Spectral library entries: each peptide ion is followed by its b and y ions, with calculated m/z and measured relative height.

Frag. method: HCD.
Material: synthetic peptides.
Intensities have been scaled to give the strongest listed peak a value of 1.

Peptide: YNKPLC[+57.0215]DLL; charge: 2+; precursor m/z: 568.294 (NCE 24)
#1 132.102 : 0.960 "y1"
#2 245.186 : 0.270 "y2"
#3 278.114 : 0.440 "b2"
#4 406.208 : 0.140 "b3"
#5 446.205 : 0.610 "b7++"
#6 502.747 : 0.760 "b8++"
#7 520.244 : 0.110 "y4"
#8 616.345 : 0.150 "b5"
#9 730.380 : 0.580 "y6"
#10 858.475 : 0.540 "y7"
#11 891.403 : 1.000 "b7"
#12 972.518 : 0.290 "y8"
#13 1004.487 : 0.700 "b8"

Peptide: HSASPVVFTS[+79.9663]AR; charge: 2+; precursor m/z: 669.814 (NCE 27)
#1 175.119 : 0.130 "y1"
#2 225.098 : 1.000 "b2"
#3 246.156 : 0.410 "y2"
#4 296.135 : 0.250 "b3"
#5 383.167 : 0.610 "b4"
#6 579.289 : 0.140 "b6"
#7 678.357 : 0.210 "b7"
#8 760.339 : 0.120 "y6"
#9 956.460 : 0.460 "y8"
#10 1043.492 : 0.240 "y9"
#11 1114.529 : 0.500 "y10"
#12 1201.561 : 0.390 "y11"

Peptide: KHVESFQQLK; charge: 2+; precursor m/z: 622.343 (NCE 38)
#1 147.113 : 0.706 "y1"
#2 260.197 : 0.400 "y2"
#3 266.161 : 0.533 "b2"
#4 365.230 : 0.373 "b3"
#5 388.255 : 0.227 "y3"
#6 428.719 : 0.200 "b7++"
#7 494.272 : 0.107 "b4"
#8 516.314 : 0.187 "y4"
#9 558.296 : 0.507 "y9++"
#10 581.304 : 0.107 "b5"
#11 663.382 : 0.133 "y5"
#12 750.414 : 0.387 "y6"
#13 879.457 : 0.693 "y7"
#14 978.525 : 1.000 "y8"
#15 984.490 : 0.293 "b8"
#16 1115.584 : 0.120 "y9"